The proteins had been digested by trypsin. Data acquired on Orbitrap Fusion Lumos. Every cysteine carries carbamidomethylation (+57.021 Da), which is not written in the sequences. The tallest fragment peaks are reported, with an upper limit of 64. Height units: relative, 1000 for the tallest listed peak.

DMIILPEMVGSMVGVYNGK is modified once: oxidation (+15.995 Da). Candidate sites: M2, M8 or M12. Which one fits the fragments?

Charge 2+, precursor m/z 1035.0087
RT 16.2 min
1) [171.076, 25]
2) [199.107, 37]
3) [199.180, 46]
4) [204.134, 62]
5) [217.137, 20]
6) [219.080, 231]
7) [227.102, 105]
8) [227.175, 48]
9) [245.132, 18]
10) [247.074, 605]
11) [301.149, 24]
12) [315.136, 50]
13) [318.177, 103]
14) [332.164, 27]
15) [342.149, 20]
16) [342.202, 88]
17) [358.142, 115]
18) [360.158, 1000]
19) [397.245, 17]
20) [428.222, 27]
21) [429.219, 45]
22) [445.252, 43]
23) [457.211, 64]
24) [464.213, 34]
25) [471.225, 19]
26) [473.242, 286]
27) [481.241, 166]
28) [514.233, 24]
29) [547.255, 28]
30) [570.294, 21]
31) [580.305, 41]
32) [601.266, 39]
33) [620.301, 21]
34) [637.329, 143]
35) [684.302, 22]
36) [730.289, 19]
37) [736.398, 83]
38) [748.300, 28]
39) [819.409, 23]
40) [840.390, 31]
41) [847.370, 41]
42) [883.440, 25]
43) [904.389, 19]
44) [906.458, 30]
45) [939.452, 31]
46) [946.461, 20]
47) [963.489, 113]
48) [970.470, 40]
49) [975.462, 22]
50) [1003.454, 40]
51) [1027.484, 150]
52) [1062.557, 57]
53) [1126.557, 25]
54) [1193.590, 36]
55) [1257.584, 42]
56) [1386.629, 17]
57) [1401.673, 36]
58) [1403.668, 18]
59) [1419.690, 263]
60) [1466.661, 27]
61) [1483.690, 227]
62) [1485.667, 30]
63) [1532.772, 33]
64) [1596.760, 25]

The evidence from y8 at 883.440, y9 at 970.470 and y10 at 1027.484 fits M12 and not M8. Judged by b2 at 247.074, b3 at 360.158 and b4 at 473.242, the fit is to M12 and not to M2. The modification sits at M12, so the peptide is DMIILPEMVGSM[Oxidation]VGVYNGK.

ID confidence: 99%
Peak annotations: b3 360.158 | b2 247.074 | b4 473.242 | y14-CH4SO 1419.690 | a2 219.080 | y14 1483.690 | y4 481.241 | y10 1027.484 | y6 637.329 | internal PEM 358.142 | y10-CH4SO 963.489 | internal PE 227.102 | y3 318.177 | y7 736.398 | internal PEMV 457.211 | y2 204.134 | y11-CH4SO 1062.557 | internal II 227.175 | internal II-CO 199.180 | y12 1257.584 | y5 580.305 | y9 970.470 | internal PEMVGS 601.266 | internal PE-CO 199.107 | y12-CH4SO 1193.590 | y4-NH3 464.213 | y15-CH4SO 1532.772 | a3 332.164 | y14-NH3 1466.661 | y8 883.440 | y11 1126.557 | y15 1596.760 | internal PEMVG 514.233 | y3-NH3 301.149 | y6-NH3 620.301 | b3-H2O 342.149 | internal MI-CO 217.137 | internal LPEM 471.225 | internal MI 245.132 | y13 1386.629